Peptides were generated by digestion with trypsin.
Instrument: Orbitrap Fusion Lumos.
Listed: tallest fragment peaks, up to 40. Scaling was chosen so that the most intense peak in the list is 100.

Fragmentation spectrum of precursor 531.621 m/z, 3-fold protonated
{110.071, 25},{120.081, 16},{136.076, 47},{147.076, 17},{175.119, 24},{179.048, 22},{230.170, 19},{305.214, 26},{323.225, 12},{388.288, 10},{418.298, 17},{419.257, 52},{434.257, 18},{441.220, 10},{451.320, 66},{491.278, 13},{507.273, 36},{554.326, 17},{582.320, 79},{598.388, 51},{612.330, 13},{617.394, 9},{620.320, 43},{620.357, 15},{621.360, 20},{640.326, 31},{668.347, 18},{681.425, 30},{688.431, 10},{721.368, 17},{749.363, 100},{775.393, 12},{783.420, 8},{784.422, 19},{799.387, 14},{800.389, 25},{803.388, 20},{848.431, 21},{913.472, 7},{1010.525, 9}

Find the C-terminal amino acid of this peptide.
The residue is lysine (K).

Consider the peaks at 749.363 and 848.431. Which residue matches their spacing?
Observed difference: 99.068. Matching residue: valine (V). Residue mass: 99.068.

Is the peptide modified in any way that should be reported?
Yes, it has a TMTpro tag on the N-terminus, oxidation on M6 and a TMTpro tag on K8.

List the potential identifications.
[TMTpro]-EGEEVM[Oxidation]FK[TMTpro], high

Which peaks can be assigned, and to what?
120.081: imm. F; 305.214: whole tag; 434.257: b1; 451.320: y1; 491.278: b2; 598.388: y2; 620.320: b3; 681.425: y3-64; 721.368: a4; 749.363: b4; 848.431: b5

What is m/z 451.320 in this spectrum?
m/z 451.320, ion y1, the last residue (K), charge 1+.